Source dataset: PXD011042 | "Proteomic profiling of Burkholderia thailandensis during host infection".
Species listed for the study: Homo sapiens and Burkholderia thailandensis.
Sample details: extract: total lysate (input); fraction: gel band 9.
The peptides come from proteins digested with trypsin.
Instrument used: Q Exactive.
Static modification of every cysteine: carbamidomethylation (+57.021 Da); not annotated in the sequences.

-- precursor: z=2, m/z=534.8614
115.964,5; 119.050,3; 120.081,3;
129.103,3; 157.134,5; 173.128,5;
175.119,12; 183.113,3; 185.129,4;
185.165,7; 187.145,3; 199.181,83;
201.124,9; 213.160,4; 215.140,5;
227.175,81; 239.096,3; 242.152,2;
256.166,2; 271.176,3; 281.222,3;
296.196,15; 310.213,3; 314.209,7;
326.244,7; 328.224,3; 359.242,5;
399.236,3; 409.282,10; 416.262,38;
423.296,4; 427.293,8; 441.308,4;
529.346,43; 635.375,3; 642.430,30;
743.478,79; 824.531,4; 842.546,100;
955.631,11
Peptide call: ILVTLIGALR
Match probability: 99%
Other candidates: none found
Modifications: none; Molecular formula: C50H93N13O12; Mass error: +1.5 ppm; Intensity explained: 95%; Bonds covered: 8 of 9; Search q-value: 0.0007; Measured neutral mass: 1067.708 Da; Stretches of unproven order: A8-L9
Interpreted peaks:
115.964,5 [none]; 119.050,3 [none]; 120.081,3 [none];
129.103,3 [none]; 157.134,5 [int AL-CO]; 173.128,5 [int VT-CO];
175.119,12 [y1]; 183.113,3 [int VT-H2O]; 185.129,4 [int AL];
185.165,7 [int LV-CO]; 187.145,3 [int TL-CO]; 199.181,83 [a2];
201.124,9 [int VT]; 213.160,4 [int LV]; 215.140,5 [int TL];
227.175,81 [b2]; 239.096,3 [none]; 242.152,2 [int IGA];
256.166,2 [none]; 271.176,3 [y2-NH3]; 281.222,3 [none];
296.196,15 [int LVT-H2O]; 310.213,3 [int TLI-H2O]; 314.209,7 [int LVT];
326.244,7 [b3]; 328.224,3 [int TLI]; 359.242,5 [y3];
399.236,3 [y4-NH3]; 409.282,10 [b4-H2O]; 416.262,38 [y4];
423.296,4 [none]; 427.293,8 [b4]; 441.308,4 [none];
529.346,43 [y5]; 635.375,3 [none]; 642.430,30 [y6];
743.478,79 [y7]; 824.531,4 [y8-H2O]; 842.546,100 [y8];
955.631,11 [y9]